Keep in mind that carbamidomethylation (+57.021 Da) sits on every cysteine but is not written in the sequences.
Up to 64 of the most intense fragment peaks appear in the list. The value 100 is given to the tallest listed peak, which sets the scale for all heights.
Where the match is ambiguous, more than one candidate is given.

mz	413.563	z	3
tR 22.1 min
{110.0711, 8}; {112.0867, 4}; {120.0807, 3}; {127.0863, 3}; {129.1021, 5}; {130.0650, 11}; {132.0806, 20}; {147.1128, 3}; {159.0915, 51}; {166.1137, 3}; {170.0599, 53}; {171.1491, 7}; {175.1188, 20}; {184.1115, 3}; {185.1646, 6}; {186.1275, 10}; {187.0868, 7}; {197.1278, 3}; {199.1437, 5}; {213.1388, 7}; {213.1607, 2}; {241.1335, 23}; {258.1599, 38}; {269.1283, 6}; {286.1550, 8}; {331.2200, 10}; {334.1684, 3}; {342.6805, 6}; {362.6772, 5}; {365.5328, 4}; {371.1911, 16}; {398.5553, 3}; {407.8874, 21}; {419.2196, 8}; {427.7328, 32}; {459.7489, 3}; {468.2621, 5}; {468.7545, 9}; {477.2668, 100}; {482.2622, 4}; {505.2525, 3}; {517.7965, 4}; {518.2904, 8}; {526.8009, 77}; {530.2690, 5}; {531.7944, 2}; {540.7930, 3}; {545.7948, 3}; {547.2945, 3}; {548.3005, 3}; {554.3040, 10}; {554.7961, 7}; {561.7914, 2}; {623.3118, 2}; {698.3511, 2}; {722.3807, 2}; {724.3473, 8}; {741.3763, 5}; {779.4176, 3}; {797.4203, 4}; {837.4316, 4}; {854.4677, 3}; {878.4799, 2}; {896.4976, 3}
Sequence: RETHEALARR
Match probability: 60%
Neutral mass: 1237.667 Da
What each peak is: 175.12 is y1 | 331.22 is y2 | 166.11 is y2^2 | 477.27 is y8^2 | 286.16 is b2 | 724.35 is b6 | 362.68 is b6^2 | 837.43 is b7 | 419.22 is b7^2 | 468.26 is y8-H2O^2 | 468.75 is y8-NH3^2 | 269.13 is b2-NH3 | 258.16 is a2 | 407.89 is p-NH3^3 | 110.07 is Imm-H | 112.09 is Imm-R-NH3

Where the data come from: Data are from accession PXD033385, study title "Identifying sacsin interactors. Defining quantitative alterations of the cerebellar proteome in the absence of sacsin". Species in the dataset: Homo sapiens and Mus musculus. The sample: strain: C57BL/6; material: cerebellum; genotype: Sacs knockout; extract: whole tissue lysate (8 M urea); method: Orbitrap Exploris 480. Peptides were generated by digestion with trypsin. The fragments were produced by HCD.